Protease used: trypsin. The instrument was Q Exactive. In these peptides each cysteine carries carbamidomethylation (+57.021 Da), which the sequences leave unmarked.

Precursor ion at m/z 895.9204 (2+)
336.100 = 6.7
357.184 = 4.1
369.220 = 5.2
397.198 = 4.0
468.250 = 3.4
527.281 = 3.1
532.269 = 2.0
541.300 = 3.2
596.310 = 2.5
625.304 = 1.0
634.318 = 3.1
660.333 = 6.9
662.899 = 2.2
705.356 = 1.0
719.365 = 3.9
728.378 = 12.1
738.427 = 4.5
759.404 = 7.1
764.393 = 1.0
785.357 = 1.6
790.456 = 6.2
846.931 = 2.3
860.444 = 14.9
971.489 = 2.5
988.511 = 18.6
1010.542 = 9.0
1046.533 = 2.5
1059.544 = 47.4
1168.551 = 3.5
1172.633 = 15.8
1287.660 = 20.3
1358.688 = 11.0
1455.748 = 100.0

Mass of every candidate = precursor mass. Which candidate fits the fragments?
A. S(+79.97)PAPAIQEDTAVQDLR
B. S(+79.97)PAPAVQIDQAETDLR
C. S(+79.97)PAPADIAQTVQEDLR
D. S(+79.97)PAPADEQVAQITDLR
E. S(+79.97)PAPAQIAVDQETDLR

Which one? C, S(+79.97)PAPADIAQTVQEDLR.

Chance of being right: 99%
Matched peaks:
532.269  y4+
660.333  y5+
759.404  y6+
860.444  y7+
988.511  y8+
1059.544  y9+
1172.633  y10+
1287.660  y11+
1358.688  y12+
1455.748  y13+
728.378  y13++
336.100  b3+
971.489  y8-NH3+
719.365  y13-H2O++
634.318  b7-H3PO4+
705.356  b8-H3PO4+
846.931  prec-H3PO4++
468.250  internal PADIA
596.310  internal PADIAQ